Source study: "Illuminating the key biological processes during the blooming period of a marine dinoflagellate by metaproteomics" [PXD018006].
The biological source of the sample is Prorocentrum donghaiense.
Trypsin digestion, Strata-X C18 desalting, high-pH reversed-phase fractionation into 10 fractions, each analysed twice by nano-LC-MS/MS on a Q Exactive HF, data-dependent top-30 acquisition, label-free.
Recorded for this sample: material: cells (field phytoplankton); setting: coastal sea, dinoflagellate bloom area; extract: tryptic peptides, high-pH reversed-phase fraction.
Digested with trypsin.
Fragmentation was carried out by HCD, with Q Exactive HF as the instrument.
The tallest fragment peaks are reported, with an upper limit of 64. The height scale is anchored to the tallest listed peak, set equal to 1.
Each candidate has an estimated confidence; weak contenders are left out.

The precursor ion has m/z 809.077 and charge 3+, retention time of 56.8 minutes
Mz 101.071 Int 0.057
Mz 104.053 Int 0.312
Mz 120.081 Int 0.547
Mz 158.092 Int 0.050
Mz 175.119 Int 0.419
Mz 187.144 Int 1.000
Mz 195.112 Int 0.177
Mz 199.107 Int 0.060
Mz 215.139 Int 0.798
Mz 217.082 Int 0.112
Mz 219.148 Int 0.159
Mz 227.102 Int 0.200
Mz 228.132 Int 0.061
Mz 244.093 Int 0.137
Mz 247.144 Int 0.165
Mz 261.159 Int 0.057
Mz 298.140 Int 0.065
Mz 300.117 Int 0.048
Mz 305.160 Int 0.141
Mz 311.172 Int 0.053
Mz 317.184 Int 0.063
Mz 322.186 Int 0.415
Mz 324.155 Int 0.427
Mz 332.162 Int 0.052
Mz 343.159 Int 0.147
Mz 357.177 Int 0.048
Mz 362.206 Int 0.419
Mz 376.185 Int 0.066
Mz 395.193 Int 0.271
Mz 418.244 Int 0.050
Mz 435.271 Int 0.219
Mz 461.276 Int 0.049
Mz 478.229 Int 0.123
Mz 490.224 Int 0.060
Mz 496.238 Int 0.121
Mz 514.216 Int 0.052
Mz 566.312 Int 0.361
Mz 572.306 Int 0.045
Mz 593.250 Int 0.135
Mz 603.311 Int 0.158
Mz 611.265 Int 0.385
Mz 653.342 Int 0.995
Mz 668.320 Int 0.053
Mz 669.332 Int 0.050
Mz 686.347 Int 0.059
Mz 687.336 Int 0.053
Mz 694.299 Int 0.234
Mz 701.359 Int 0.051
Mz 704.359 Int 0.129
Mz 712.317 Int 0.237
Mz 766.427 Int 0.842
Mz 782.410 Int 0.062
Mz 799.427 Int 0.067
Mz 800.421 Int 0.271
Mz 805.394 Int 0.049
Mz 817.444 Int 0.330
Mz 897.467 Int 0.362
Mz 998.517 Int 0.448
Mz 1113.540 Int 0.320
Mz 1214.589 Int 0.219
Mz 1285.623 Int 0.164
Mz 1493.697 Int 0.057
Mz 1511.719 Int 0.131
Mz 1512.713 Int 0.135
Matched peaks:
- 104.05: immonium M
- 120.08: immonium F
- 158.09: y1-NH3
- 175.12: y1
- 187.14: a2
- 195.11: int PP
- 199.11: int PE-CO
- 215.14: b2
- 217.08: int TD
- 219.15: int FV-CO
- 227.10: int PE
- 228.13: int NL
- 244.09: int EN
- 247.14: int FV
- 261.16: int LF
- 298.14: int PEA
- 305.16: y2-NH3
- 322.19: y2
- 324.16: int PPE
- 332.16: int MLS
- 343.16: int VEN
- 357.18: int ENL
- 362.21: b3
- 376.19: int FVE
- 395.19: int PPEA
- 418.24: y3-NH3
- 435.27: y3
- 461.28: b4
- 496.24: int PPEAT
- 514.22: int PEATD
- 566.31: y4
- 572.31: b5-H2O
- 611.27: int PPEATD
- 653.34: y5
- 686.35: b6-H2O
- 687.34: b6-NH3
- 704.36: b6
- 766.43: y6
- 799.43: b7-H2O
- 800.42: b7-NH3
- 817.44: b7
- 897.47: y7
- 998.52: y8
- 1113.54: y9
- 1214.59: y10
- 1285.62: y11
- 1511.72: y13
- 1512.71: y13 M+1
Candidate: TLFVENLPPEATDTMLSMLFR
How sure: 99%
Mods: none
Formula: C109H173N25O33S2
Calculated mass: 2424.2069 Da
Matched intensity: 89%
Bonds covered: 17 of 20
From protein: RRM domain-containing protein (PCOR1329_LOCUS14800, A0ABN9QTI7)
Location: 183-203
Precursor neutral mass: 2424.209 Da